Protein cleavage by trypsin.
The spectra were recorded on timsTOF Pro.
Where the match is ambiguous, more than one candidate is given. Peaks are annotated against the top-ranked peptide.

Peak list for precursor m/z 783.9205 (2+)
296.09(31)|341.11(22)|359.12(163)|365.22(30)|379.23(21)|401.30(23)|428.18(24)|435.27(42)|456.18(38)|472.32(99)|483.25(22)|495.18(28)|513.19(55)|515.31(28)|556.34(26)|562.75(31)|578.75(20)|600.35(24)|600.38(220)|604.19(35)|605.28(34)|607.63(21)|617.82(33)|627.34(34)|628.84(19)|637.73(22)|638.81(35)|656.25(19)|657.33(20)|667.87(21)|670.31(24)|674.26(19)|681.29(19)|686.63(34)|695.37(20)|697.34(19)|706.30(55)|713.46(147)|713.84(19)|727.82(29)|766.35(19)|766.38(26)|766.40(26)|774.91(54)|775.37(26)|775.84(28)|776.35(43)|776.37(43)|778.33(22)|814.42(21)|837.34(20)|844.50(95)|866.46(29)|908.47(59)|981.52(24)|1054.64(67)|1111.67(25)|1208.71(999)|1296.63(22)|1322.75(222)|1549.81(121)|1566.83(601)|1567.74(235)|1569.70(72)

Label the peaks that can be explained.
341.11 is b3-H2O | 359.12 is b3 | 365.22 is internal PGPL | 428.18 is a4 | 456.18 is b4 | 472.32 is y4 | 495.18 is b5-H2O | 513.19 is b5 | 556.34 is y11^2 | 600.38 is y6 | 706.30 is b7-NH3 | 713.46 is y7 | 774.91 is precursor-H2O^2 | 837.34 is b8-NH3 | 844.50 is y8 | 1054.64 is y10 | 1111.67 is y11 | 1208.71 is y12 | 1322.75 is y13 | 1566.83 is precursor

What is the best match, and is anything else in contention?
EDNPGPLMIGAALIR
Estimated confidence: 99%